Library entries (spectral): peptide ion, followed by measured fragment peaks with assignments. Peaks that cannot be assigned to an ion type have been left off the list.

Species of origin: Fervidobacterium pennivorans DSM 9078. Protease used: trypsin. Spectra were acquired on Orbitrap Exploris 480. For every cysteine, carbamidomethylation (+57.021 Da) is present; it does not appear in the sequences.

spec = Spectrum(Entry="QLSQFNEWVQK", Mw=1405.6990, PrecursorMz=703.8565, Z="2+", ms2=[(1165.560, 51, "y9"), (1114.536, 15, "b9-H2O"), (1078.528, 14, "y8"), (1061.509, 15, "y8-NH3"), (1015.462, 20, "b8-H2O"), (950.466, 80, "y7"), (829.380, 27, "b7-H2O"), (803.401, 34, "y6"), (786.369, 13, "y6-NH3"), (694.854, 25, "p-H2O++"), (587.284, 10, "b5-NH3"), (560.319, 33, "y4"), (440.213, 14, "b4-NH3"), (430.171, 10, "int NEW"), (374.238, 29, "y3"), (329.183, 21, "b3"), (312.154, 14, "b3-NH3"), (311.170, 19, "b3-H2O"), (275.170, 41, "y2"), (258.144, 50, "y2-NH3"), (257.161, 31, "y2-H2O"), (242.149, 30, "b2"), (225.122, 22, "b2-NH3"), (224.138, 24, "b2-H2O"), (214.155, 97, "a2"), (159.092, 32, "imm. W"), (147.113, 100, "y1"), (130.086, 49, "y1-NH3"), (129.102, 94, "y1-H2O"), (120.081, 23, "imm. F")])
Estimated confidence: 0.99